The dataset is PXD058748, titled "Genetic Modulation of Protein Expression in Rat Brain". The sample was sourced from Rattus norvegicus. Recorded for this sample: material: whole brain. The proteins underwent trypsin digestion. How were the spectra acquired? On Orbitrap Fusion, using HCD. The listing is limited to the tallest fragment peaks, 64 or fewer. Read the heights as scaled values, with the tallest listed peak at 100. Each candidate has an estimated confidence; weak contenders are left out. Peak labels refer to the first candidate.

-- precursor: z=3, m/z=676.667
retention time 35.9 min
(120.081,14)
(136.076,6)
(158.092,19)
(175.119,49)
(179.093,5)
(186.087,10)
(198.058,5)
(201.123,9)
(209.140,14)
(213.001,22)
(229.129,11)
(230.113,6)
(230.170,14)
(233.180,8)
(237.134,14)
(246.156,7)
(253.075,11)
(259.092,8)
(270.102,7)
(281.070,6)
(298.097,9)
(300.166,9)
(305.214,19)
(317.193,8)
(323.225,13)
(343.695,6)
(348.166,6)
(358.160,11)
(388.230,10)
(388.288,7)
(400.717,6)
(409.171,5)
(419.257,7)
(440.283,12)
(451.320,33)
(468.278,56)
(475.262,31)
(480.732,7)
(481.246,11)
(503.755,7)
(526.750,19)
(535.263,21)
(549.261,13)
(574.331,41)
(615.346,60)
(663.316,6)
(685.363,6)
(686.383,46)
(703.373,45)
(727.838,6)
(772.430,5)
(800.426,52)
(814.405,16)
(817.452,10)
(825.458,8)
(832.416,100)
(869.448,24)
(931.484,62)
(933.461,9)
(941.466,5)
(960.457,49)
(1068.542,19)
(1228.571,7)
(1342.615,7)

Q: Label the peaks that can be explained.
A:
m/z 120.081: imm(F)
m/z 136.076: imm(Y)
m/z 158.092: y1-NH3+
m/z 175.119: y1+
m/z 186.087: int AN
m/z 209.140: int HV-CO
m/z 229.129: y2-NH3+
m/z 230.113: int SAA
m/z 237.134: int HV
m/z 246.156: y2+
m/z 259.092: int EE
m/z 270.102: int C[+57.0215]H-CO
m/z 298.097: int C[+57.0215]H
m/z 300.166: y3-NH3+
m/z 305.214: intact tag
m/z 317.193: y3+
m/z 358.160: int VEE
m/z 388.230: y4+
m/z 440.283: a1+
m/z 468.278: b1+
m/z 475.262: y5+
m/z 549.261: b6++
m/z 574.331: y6+
m/z 615.346: b2+
m/z 663.316: b8++
m/z 685.363: y7-H2O+
m/z 686.383: b3+
m/z 703.373: y7+
m/z 727.838: b9++
m/z 772.430: a4+
m/z 800.426: b4+
m/z 814.405: y8-H2O+
m/z 832.416: y8+
m/z 931.484: y9+
m/z 960.457: b5+
m/z 1068.542: y10+
m/z 1228.571: y11+
m/z 1342.615: y12+

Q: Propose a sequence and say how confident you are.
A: {"[+304.2071]-YFANC[+57.0215]HVEEVSAAAR": "99%"}